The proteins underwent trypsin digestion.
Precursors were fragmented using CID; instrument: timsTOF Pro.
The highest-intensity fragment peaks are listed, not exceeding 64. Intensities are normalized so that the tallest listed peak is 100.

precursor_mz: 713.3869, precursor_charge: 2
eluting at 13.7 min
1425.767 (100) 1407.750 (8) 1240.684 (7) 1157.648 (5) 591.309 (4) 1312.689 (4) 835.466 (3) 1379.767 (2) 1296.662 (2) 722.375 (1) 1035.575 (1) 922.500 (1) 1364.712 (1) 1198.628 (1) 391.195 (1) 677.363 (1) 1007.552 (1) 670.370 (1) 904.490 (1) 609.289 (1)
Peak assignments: y6 722.38, y7 835.47, y11 1312.69, b5 591.31, parent 1425.77
Suggested sequence: ISIYNIFISNNK
Chance of being right: 85%
Other contenders: something else - 15%
Error: -5.0 ppm
Intensity explained: 76%
Backbone bonds with an ion: 3 of 11
Observed mass: 1424.759 Da